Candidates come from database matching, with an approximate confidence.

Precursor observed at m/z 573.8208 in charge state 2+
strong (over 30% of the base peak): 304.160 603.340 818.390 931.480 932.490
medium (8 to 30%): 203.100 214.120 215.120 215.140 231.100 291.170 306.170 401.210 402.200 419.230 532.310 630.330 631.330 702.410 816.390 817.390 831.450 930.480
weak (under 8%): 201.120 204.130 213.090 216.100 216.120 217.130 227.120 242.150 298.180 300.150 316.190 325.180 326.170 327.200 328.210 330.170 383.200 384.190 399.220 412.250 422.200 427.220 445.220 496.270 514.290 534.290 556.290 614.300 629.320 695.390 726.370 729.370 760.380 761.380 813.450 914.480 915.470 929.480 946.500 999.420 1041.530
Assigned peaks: 932.490 [y9], 603.340 [y6], 702.410 [y7], 215.140 [b2], 231.100 [internal TE], 532.310 [y5], 291.170 [y3], 419.230 [y4], 401.210 [y4-H2O], 831.450 [y8], 402.200 [y4-NH3], 514.290 [y5-H2O], 427.220 [b4-H2O], 316.190 [b3], 915.470 [y9-NH3], 914.480 [y9-H2O], 298.180 [b3-H2O], 813.450 [y8-H2O], 242.150 [internal LQ], 216.100 [internal QS]
Best hit: TITEVALQSGK
ID confidence: 0.99
Lower-ranked matches: none found
PTMs: none
Chemical formula: C49H87N13O18
Cleavages seen: 7 of 10
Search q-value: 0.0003
Organism: Rattus norvegicus
Termini: one end was not made by the enzyme
Residues the ladder does not order: T1-I2, S9-K11

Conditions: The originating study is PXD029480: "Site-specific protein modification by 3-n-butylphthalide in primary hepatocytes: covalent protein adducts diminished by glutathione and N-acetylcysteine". Sample source (organism): Rattus norvegicus. The study compares the hepatotoxicity of 3-n-butylphthalide and its major metabolites in primary human and rat hepatocytes, and maps covalent protein adducts formed by the reactive metabolite 3-OH-NBP. It also tests whether glutathione or N-acetylcysteine reduces these adducts. The single deposited run appears to be a control sample from rat hepatocytes. enzyme=trypsin. The mass spectrometer was Q Exactive HF-X.